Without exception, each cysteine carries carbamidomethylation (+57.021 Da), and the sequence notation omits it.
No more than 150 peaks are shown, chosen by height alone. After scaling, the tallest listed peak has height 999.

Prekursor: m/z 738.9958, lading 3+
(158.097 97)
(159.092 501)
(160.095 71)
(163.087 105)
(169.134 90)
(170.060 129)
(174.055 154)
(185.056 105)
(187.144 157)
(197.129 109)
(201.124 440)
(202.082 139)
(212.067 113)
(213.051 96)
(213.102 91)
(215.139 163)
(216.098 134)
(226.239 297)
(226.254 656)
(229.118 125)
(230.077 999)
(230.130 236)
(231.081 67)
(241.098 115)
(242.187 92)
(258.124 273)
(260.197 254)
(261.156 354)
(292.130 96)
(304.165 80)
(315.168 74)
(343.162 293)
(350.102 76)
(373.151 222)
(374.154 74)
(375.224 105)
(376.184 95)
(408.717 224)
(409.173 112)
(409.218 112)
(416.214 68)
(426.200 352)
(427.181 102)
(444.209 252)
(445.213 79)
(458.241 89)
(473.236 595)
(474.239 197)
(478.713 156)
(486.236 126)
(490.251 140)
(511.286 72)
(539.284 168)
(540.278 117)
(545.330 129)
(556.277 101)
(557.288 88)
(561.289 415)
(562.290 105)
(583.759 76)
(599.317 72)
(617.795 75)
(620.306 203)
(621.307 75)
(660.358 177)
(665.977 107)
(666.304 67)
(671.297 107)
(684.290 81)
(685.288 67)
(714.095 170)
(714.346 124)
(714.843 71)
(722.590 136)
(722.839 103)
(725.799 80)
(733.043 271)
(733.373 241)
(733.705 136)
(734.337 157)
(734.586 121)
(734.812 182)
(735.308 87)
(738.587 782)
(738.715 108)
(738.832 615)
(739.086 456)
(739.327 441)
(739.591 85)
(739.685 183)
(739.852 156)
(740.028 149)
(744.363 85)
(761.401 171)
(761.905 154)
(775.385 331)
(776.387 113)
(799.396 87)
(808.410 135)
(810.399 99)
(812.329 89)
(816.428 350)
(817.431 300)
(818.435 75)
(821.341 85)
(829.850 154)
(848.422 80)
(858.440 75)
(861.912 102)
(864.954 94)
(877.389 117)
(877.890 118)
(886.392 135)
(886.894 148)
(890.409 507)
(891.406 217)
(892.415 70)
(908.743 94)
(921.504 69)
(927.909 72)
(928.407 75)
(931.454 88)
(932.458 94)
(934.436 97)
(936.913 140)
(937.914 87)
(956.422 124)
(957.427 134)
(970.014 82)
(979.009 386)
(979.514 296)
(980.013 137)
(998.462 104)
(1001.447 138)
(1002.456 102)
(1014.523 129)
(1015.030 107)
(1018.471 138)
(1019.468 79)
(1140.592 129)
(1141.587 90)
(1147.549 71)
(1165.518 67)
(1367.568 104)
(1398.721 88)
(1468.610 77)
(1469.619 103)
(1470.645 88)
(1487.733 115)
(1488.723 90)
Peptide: DNLTLW[Trp->Kynurenin]TSDM[Oxidation]QDDVADDIK
Confidence: 90%
Modifications: oxidation to kynurenine on W6 and oxidation on M10
Formula: C91H143N23O39S
Cleavages seen: 14 of 18
Measured neutral mass: 2213.966 Da
Order not fixed by the main ion series: D1-N2, S8-M10, I18-K19
Matched peaks: 260.197 y2 +IK; 375.224 y3 +D; 490.251 y4 +D; 561.289 y5 +A; 660.358 y6 +V; 775.385 y7 +D; 890.409 y8 +D; 1018.471 y9 +Q; 1367.568 y12 +SDM[Oxidation]; 684.290 y12^2; 1468.610 y13 +T; 734.812 y13^2; 829.850 y14^2 +W[Trp->Kynurenin]; 886.392 y15^2 +L; 936.913 y16^2 +T; 230.077 b2 +DN; 343.162 b3 +L; 444.209 b4 +T; 557.288 b5 +L; 848.422 b7 +W[Trp->Kynurenin]T; 242.187 y2-18; 1001.447 y9-17; 725.799 y13-18^2; 821.341 y14-17^2; 877.389 y15-18^2; 927.909 y16-18^2; 212.067 b2-18; 213.051 b2-17; 426.200 b4-18; 427.181 b4-17; 539.284 b5-18; 202.082 a2; 315.168 a3; 416.214 a4; 350.102 internal-SDM[Oxidation]; 159.092 immonium W; 160.095 immonium W M+1; 231.081 b2 M+1; 445.213 b4 M+1; 562.290 y5 M+1; 735.308 y13^2 M+1; 776.387 y7 M+1; 877.890 y15-18^2 M+1; 886.894 y15^2 M+1; 891.406 y8 M+1; 892.415 y8 M+2; 928.407 y16-18^2 M+1; 1002.456 y9-17 M+1; 1019.468 y9 M+1; 1469.619 y13 M+1

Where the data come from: Sample source (organism): Arabidopsis thaliana. Recorded for this sample: strain: Col-0; genotype: wild type; material: shoot; treatment: abscisic acid (ABA); dose: 50 µM; time: 90 min; extract: phosphopeptide enrichment (HAMMOC). Cleaved with trypsin. MS2 spectra: HCD, acquired on Q Exactive.